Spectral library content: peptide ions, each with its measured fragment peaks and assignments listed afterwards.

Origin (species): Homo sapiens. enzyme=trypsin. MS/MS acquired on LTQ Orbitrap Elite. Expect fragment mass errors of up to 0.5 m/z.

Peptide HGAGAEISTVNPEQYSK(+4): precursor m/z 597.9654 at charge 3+
238.1	3	?
303.2	1	?
318.6	4	b7²⁺
353.2	4	b8-H2O²⁺
378.4	10	y6²⁺
381.8	3	?
394.6	17	?
395.3	3	?
401.2	4	y3
402.2	4	?
403.8	18	b9-H2O²⁺
435.4	11	y7²⁺
453.4	68	b10-H2O²⁺
462.4	14	b10²⁺
501.2	3	?
510.8	7	?
519.4	10	b11²⁺
523.2	8	b6
533.3	4	?
579.2	10	y10²⁺
580.5	20	?
586.2	100	?
587.2	4	?
588.2	3	?
589.1	20	?
636.3	9	b7
637.3	3	b7 M+1
638.4	1	?
646.3	3	?
658.2	1	?
696.8	4	?
705.3	3	b8-H2O
706.5	2	b8-H2O M+1
723.3	4	b8
754.4	3	?
755.4	29	y6
756.4	10	y6 M+1
778.1	8	b15²⁺
780.9	5	?
806.4	11	b9-H2O
807.4	4	b9-H2O M+1
812.9	4	?
821.7	6	?
824.4	7	b9
852.4	3	y7-NH3
868.4	2	?
869.4	35	y7
870.4	17	y7 M+1
871.6	2	?
923.5	6	b10
924.5	3	b10 M+1
938.5	1	?
948.5	1	?
951.5	1	?
968.5	4	y8
969.5	3	y8 M+1
1037.4	4	b11
1038.5	2	b11 M+1
1069.4	1	?
Estimated confidence: confident, 99%

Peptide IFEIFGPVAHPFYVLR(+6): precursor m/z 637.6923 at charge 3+
233.1	7	?
261.2	8	b2
277.1	1	?
390.2	13	b3
391.2	2	b3 M+1
444.3	1	?
462.3	6	?
469.4	2	y7²⁺
470.4	2	?
475.3	4	a4
485.3	1	?
503.4	8	b4
504.7	4	?
537.4	3	?
600.2	3	y15³⁺
602.3	1	?
603.0	11	y10²⁺
603.6	3	?
619.4	2	?
620.4	1	?
622.4	5	?
650.4	3	b5
703.5	1	y5
705.1	88	y12²⁺
706.2	2	?
707.5	2	b6
760.8	3	?
761.7	34	y13²⁺
800.6	13	y6
801.6	3	y6 M+1
817.2	5	y14-H2O²⁺
824.6	1	?
826.2	100	y14²⁺
827.4	2	?
899.8	9	y15²⁺
937.6	5	y7
938.6	1	y7 M+1
1008.7	1	?
Estimated confidence: confident, 99%

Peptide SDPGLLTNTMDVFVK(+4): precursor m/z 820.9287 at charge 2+
397.1	5	y3
452.1	1	b5-H2O
470.1	6	b5
471.3	2	b5 M+1
496.3	2	y4
583.2	9	b6
584.2	3	b6 M+1
611.3	2	y5
666.3	1	b7-H2O
684.3	6	b7
685.5	1	b7 M+1
710.7	5	?
711.5	13	?
720.1	100	y13²⁺
721.2	3	?
742.4	2	?
798.5	2	b8
799.3	2	?
803.2	9	?
804.4	2	?
805.8	1	?
808.9	2	?
812.2	4	?
843.4	2	?
957.7	5	?
958.8	2	?
1057.6	2	?
1058.5	12	y9
1059.5	7	y9 M+1
1145.7	1	?
1153.6	2	y10-H2O
1154.6	1	?
1170.5	1	?
1171.6	14	y10
1172.6	8	y10 M+1
1173.7	1	?
1226.5	1	b12-H2O
1227.5	2	b12-NH3
1244.5	5	b12
1245.5	2	b12 M+1
1391.6	1	b13
1392.8	1	?
1490.6	1	?
Estimated confidence: confident, 99%

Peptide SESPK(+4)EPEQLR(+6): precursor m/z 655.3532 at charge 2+
217.1	4	b2
226.0	2	?
230.1	9	?
231.1	2	?
244.0	3	?
262.1	2	?
286.2	5	b3-H2O
294.3	2	y2
296.2	2	?
299.3	4	?
304.2	2	b3
317.1	4	?
341.1	5	?
359.1	9	?
360.1	3	?
363.2	2	?
422.3	13	y3
423.3	3	y3 M+1
424.2	2	?
428.2	3	?
446.3	8	y7-H2O²⁺
455.3	19	y7²⁺
455.9	3	?
503.1	4	?
503.9	100	y8²⁺
523.4	3	?
533.2	5	b5
538.3	10	y9-H2O²⁺
546.8	14	?
547.5	98	y9²⁺
574.3	6	?
591.3	8	?
597.6	16	?
636.4	11	?
637.7	30	?
644.3	10	b6-H2O
645.6	18	?
646.6	72	parent-H2O²⁺
648.4	85	y5
649.4	14	y5 M+1
735.4	7	?
736.4	2	?
759.4	5	?
760.4	2	?
773.3	2	?
776.6	2	?
777.4	45	y6
778.4	16	y6 M+1
792.4	2	?
826.5	2	?
850.2	1	?
864.3	2	?
870.5	2	?
888.6	3	?
903.4	2	?
904.6	2	?
909.6	8	y7
910.6	2	y7 M+1
916.7	1	?
1005.7	3	?
1006.6	18	y8
1007.7	8	y8 M+1
1031.5	1	?
1066.5	3	?
1067.6	1	?
1077.8	1	?
1093.7	5	y9
1095.0	2	?
1129.7	2	b10
Estimated confidence: confident, 99%